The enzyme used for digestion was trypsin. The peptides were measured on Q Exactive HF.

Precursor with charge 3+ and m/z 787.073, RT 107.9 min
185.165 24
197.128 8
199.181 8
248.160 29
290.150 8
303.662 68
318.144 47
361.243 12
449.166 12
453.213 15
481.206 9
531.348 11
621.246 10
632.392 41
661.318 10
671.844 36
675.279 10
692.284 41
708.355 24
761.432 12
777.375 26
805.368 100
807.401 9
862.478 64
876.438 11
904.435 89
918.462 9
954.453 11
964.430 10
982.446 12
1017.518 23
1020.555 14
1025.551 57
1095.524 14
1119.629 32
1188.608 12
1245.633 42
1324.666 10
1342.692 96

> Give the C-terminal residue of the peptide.
Lysine [K].

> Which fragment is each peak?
{"y2+ +TK": 248.160, "y3+ +I": 361.243, "y5+ +GL": 531.348, "y6+ +T": 632.392, "y7+ +E": 761.432, "y8+ +T": 862.478, "y9+ +Y": 1025.551, "y10+ +Y": 1188.608, "y11+ +G": 1245.633, "y12+ +P": 1342.692, "y12++": 671.844, "b5+": 621.246, "b6+ +A": 692.284, "b7+ +I": 805.368, "b8+ +V": 904.435, "b9+ +I": 1017.518, "y12-H2O+": 1324.666, "a7+": 777.375, "a8+": 876.438, "int PGY": 318.144, "int DFDA": 449.166, "int PGYY": 481.206}

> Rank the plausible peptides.
N(+0.98)KDFDAIVIPGYYTETGLITK, probability 0.85

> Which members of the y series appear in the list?
y2, y3, y5, y6, y7, y8, y9, y10, y11 and y12.

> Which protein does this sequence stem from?
ABC transporter substrate-binding protein (IGS65_000420, A0AAX1K2I9), residues 230 to 250.

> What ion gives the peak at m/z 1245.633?
That peak, m/z 1245.633, is y11+: the last 11 residues (GYYTETGLITK), charge 1+.